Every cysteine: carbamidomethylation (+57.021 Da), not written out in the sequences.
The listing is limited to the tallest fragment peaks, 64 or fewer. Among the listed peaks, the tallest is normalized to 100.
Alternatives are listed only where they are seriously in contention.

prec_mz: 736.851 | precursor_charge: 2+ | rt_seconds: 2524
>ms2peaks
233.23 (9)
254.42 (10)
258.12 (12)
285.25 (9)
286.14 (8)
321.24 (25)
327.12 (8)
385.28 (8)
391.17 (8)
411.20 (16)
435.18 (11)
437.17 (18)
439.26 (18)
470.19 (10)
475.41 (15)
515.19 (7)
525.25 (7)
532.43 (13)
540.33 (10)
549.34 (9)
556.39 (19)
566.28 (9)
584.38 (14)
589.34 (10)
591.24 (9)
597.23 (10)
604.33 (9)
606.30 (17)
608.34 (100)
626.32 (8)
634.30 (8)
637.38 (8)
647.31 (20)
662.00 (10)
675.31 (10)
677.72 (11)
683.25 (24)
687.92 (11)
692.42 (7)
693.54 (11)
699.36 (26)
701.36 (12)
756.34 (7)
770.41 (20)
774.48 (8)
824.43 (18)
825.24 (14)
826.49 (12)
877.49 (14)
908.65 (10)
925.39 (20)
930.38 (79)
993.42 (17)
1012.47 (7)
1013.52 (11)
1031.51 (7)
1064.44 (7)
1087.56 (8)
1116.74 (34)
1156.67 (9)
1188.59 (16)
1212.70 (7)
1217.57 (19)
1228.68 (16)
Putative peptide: VGVTSVCADNTGHR, secure, 99%
Chemical formula: C58H97N21O22S
Calculated monoisotopic mass: 1471.6838 Da
Share of listed intensity explained: 26%
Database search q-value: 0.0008
Order not fixed by the main ion series: V1-V3, S5-V6, T11-R14
Peaks accounted for:
- 930.38: y8
- 1116.74: y10
- 699.36: y6
- 770.41: y7
- 1217.57: y11
- 584.38: y5
- 470.19: y4
- 566.28: y5-18
- 1087.56: b11-17
- 774.48: b8
- 756.34: b8-18
- 525.25: b6-18
- 1012.47: y9-17

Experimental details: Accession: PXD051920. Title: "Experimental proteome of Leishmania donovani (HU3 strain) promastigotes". Taxonomy: Leishmania donovani. Conditions of this sample: strain: HU3; material: promastigote cells; time: mid-logarithmic growth phase; medium: RPMI with 10% fetal bovine serum and hemin. Cleavage enzyme: trypsin. The instrument was LTQ Orbitrap Velos. Fragment masses are of low resolution, good to about 0.5 m/z.